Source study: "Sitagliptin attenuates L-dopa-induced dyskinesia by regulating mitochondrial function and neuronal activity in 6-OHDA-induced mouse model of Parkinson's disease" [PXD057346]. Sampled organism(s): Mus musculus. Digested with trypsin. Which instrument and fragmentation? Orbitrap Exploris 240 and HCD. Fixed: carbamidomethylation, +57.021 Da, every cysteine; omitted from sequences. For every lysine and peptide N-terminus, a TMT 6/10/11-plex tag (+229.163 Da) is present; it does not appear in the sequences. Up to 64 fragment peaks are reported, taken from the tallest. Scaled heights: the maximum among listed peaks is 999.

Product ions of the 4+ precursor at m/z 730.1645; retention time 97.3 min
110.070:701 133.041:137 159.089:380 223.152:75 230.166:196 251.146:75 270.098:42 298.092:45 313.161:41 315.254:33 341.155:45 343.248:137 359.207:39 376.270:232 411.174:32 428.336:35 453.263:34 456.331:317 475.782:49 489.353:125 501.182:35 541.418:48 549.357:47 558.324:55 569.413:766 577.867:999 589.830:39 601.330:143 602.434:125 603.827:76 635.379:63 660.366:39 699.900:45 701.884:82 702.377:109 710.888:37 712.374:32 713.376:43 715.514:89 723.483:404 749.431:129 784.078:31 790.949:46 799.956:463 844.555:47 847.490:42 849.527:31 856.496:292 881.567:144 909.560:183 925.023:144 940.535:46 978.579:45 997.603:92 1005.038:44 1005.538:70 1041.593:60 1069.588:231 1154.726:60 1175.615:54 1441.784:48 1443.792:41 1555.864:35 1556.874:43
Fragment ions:
y8(2+)	577.867
b3	569.413
immonium H	110.070
y12(2+)	799.956
b5	723.483
immonium W	159.089
b2	456.331
y13(2+)	856.496
y1	376.270
b7	1069.588
tag ion	230.166
b6	909.560
a6	881.567
y14(2+)	925.023
immonium C(cam)	133.041
b1	343.248
y11(2+)	749.431
y2	489.353
y3	602.434
y4	715.514
b10-18(2+)	701.884
b8(2+)	603.827
int. HL	251.146
int. HL-28	223.152
y15(2+) M+1	1005.538
y9(2+)	635.379
a7	1041.593
y8	1154.726
a3	541.418
y7(2+)	549.357
y5	844.555
y12-18(2+)	790.949
y10(2+)	699.900
int. PGW	341.155
int. CH	298.092
y15(2+)	1005.038
y13-18(2+)	847.490
int. CH-28	270.098
b9(2+)	660.366
b10(2+)	710.888
int. PGWC	501.182
a2	428.336
a1	315.254
int. CHL	411.174
Candidate: LLLPGWCHLTVEDGPREILIK (99%)
Modifications: only the fixed ones; Chemical formula: C129[13C]8H223N31[15N]2O34S; Calculated mass: 2916.6665 Da; Bonds covered: 18 of 20; From protein: Neurochondrin (Ncdn, Q9Z0E0); Species: Mus musculus; Residues whose order the peaks leave open: P4-G5, P15-R16